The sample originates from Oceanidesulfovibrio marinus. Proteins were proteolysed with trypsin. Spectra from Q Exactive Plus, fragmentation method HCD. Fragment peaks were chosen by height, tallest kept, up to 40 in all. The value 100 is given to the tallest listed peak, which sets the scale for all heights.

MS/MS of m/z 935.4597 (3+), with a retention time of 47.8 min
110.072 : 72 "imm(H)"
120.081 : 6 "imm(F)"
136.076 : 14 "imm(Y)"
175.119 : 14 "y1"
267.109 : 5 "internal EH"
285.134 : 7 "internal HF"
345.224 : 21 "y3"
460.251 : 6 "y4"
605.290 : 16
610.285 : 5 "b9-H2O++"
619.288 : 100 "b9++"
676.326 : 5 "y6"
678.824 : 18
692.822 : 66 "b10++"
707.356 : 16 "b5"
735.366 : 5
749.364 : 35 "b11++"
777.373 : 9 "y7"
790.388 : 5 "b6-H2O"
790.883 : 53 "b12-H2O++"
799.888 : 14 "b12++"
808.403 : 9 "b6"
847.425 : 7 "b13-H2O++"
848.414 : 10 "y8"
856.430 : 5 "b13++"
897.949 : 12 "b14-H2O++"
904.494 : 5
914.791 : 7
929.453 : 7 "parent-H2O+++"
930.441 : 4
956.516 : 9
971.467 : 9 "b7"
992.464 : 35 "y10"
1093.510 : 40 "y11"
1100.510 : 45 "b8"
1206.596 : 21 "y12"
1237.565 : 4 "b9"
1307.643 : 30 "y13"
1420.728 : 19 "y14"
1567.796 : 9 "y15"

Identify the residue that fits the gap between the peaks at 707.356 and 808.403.
The gap is 101.047, which matches threonine (T), residue mass 101.048.

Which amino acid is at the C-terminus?
R, arginine.

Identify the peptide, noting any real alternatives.
[+229.1629]-GGFTDTYEHFLTLTGSATSEDAVR - firm

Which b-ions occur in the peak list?
b5, b6, b7, b8, b9, b10, b11, b12 and b13.

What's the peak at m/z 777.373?
At m/z 777.373: y7, corresponding to the last 7 residues (TSEDAVR), charge 1+.